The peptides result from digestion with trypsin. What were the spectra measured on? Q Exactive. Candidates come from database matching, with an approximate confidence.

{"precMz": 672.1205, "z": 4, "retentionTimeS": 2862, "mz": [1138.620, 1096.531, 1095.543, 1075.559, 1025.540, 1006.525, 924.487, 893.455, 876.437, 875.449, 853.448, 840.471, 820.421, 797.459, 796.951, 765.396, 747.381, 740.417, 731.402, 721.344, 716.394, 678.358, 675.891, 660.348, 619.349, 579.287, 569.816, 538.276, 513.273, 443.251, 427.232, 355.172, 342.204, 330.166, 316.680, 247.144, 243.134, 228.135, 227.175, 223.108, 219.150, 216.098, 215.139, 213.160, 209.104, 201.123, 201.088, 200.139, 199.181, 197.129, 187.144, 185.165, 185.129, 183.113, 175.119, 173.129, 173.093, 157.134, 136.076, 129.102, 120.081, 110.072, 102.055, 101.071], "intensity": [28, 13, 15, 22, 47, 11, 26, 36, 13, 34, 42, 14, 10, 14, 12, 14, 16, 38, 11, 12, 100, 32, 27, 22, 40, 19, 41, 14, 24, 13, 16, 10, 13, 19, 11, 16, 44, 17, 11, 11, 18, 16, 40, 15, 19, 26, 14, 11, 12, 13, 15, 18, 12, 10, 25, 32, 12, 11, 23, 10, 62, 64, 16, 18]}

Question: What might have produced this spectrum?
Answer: ELQHAVSQLSIELVLTAHPTEITR
Assignment confidence: firm

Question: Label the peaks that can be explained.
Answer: [(101.071, "immonium Q"), (102.055, "a1"), (110.072, "immonium H"), (173.093, "internal TA"), (173.129, "internal LS-CO"), (175.119, "y1"), (183.113, "internal LS-H2O"), (185.165, "internal LV-CO"), (201.123, "internal LS"), (209.104, "internal HA"), (213.160, "internal LV"), (215.139, "a2"), (216.098, "internal SQ"), (243.134, "b2"), (330.166, "internal SIE"), (342.204, "internal ELV"), (427.232, "y7^2"), (443.251, "internal LSIE"), (513.273, "y9^2"), (538.276, "b10-H2O^2"), (569.816, "y10^2"), (579.287, "b5"), (619.349, "y5"), (660.348, "b6-H2O"), (675.891, "y12^2"), (678.358, "b6"), (716.394, "y6"), (731.402, "y13-H2O^2"), (740.417, "y13^2"), (747.381, "b7-H2O"), (765.396, "b7"), (796.951, "y14^2"), (797.459, "y14^2 13C"), (840.471, "y15^2"), (853.448, "y7"), (875.449, "b8-H2O"), (893.455, "b8"), (924.487, "y8"), (1006.525, "b9"), (1025.540, "y9"), (1075.559, "b10-H2O"), (1138.620, "y10")]